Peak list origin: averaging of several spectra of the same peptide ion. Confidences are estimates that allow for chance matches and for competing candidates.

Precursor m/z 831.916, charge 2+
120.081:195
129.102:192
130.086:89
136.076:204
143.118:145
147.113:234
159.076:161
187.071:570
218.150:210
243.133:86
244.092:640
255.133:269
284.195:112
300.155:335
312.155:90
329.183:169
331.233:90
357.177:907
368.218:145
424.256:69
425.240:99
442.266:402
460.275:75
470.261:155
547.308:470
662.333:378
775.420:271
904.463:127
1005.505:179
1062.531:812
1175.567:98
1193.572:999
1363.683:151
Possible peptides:
  GELGIMGTELN[Deamidated]SELAK - high, 99%
Chemical formula: C70H119N17O27S; Intensity explained: 80%; Bond coverage: 14 of 15; Species: Escherichia coli; Order taken from the database: G1-E2
Fragment matches: 129.102 (y1-H2O+) | 130.086 (y1-NH3+) | 147.113 (y1+) | 159.076 (a2+) | 187.071 (b2+) | 218.150 (y2+) | 243.133 (internal EL) | 284.195 (internal LGI) | 300.155 (b3+) | 329.183 (a4+) | 331.233 (y3+) | 357.177 (b4+) | 442.266 (y4-H2O+) | 460.275 (y4+) | 470.261 (b5+) | 547.308 (y5+) | 662.333 (y6+) | 775.420 (y7+) | 904.463 (y8+) | 1005.505 (y9+) | 1062.531 (y10+) | 1175.567 (y11-H2O+) | 1193.572 (y11+) | 1363.683 (y13+)

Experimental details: Organism: Escherichia coli. Fragmentation by HCD.